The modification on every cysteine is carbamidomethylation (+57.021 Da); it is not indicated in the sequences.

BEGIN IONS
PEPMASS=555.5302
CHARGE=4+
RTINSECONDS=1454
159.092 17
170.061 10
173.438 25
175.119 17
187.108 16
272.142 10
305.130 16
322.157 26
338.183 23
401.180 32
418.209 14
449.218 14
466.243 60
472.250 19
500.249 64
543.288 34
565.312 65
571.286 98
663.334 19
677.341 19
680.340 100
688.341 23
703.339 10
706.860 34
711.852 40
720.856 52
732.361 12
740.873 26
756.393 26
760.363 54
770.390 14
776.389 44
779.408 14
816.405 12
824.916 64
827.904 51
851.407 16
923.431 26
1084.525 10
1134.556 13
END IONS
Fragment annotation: 175.119 [y(1)], 338.183 [y(2)], 466.243 [y(3)], 565.312 [y(4)], 680.340 [y(5)], 779.408 [y(6)], 1134.556 [y(10)], 740.873 [y(12)++], 776.389 [y(13)++], 824.916 [y(14)++], 401.180 [b(3)], 500.249 [b(4)], 571.286 [b(5)], 677.341 [b(12)++], 720.856 [b(13)++], 770.390 [b(14)++], 827.904 [b(15)++], 449.218 [y(3)-NH3], 732.361 [y(12)-NH3++], 816.405 [y(14)-NH3++], 711.852 [b(13)-H2O++], 472.250 [a(4)], 543.288 [a(5)], 187.108 [internal SV], 159.092 [imm. W]
Suggested sequence: DREVAPAW(+3.99)RPNGSVDVQYR, 85% or none of these, 15%
PTMs: oxidation to kynurenine on W8
Chemical formula: C95H147N31O31
Calculated mass: 2218.0879 Da
Mass error: +1.7 ppm
Intensity explained: 74%
Bonds covered: 13 of 18
Organism: Fusobacterium nucleatum
Order not fixed by the main ion series: D1-E3, W8-R9, P10-G12

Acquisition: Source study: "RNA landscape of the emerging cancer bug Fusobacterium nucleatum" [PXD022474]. The sample was prepared from Fusobacterium nucleatum subsp. nucleatum ATCC 23726. Sample conditions: strain: ATCC 23726. For digestion, trypsin was used. Setup: Orbitrap Fusion, HCD.